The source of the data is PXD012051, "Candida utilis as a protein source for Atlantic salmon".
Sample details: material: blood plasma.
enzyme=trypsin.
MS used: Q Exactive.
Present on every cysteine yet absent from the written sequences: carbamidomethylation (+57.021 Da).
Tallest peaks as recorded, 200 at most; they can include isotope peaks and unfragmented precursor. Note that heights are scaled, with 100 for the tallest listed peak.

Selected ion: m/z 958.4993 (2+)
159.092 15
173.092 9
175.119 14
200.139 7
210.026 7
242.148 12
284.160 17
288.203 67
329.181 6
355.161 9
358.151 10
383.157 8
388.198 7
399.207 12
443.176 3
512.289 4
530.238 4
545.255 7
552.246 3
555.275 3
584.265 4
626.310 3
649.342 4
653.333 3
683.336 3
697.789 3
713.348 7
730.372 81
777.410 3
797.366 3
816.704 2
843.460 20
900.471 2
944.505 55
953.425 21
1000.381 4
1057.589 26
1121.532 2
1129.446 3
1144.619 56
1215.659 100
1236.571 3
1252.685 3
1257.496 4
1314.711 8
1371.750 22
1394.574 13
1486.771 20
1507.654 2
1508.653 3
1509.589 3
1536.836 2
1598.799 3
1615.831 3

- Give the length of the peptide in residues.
  Residues: 18.

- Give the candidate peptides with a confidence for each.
  1. TSIQDGVASITLPTEDLR | 99%

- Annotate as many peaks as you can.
  y11: 1215.659
y6: 730.372
y2: 288.203
y10: 1144.619
y8: 944.505
y9: 1057.589
y13: 1371.750
y14: 1486.771
y7: 843.460
b3-18: 284.160
y1: 175.119
int. IQ: 242.148
b5: 545.255
y6-17: 713.348
int. SIQ: 329.181
b6-18: 584.265
b7-18: 683.336
int. PTED: 443.176